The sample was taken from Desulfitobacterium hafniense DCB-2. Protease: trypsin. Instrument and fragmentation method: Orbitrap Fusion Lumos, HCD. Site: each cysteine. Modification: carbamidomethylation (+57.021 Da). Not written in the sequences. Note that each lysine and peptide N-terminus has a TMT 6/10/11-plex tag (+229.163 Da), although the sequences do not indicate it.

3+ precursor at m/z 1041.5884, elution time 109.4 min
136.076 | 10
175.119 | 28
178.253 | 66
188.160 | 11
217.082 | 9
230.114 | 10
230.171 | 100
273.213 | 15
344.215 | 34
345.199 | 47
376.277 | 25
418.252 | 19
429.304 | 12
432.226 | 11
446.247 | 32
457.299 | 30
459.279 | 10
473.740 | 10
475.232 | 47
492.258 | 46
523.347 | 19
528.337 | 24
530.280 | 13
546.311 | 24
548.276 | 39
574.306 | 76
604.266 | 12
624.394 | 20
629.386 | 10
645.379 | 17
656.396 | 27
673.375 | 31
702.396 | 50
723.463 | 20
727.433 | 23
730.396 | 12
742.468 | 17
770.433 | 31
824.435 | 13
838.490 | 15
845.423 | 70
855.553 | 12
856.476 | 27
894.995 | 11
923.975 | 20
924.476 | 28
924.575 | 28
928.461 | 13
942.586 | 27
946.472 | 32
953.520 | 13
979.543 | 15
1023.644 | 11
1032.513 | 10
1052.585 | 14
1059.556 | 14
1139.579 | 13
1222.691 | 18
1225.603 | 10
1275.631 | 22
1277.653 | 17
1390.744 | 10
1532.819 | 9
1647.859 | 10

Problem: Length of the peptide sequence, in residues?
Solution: The peptide is 22 residues long.

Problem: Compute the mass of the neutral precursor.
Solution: 3121.743 Da, which is the difference m/z − 1.00728 multiplied by 3.

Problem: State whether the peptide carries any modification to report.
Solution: No, nothing to report.

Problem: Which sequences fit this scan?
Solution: NLAQAEPKNDFTIGIVDDVTFK, 0.99

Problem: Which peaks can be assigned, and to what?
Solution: whole tag at 230.171, b1 at 344.215, b10++ at 770.433, b2 at 457.299, b6 at 856.476, b4 at 656.396, y1 at 376.277, b3 at 528.337, b5 at 727.433, y4 at 723.463, y3 at 624.394, y2 at 523.347, y9 at 1222.691, y5 at 838.490, b14++ at 979.543, y7 at 1052.585, a2 at 429.304

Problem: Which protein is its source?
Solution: Pyruvate:ferredoxin oxidoreductase (Dhaf_0054, B8FY18), residues 379 to 400.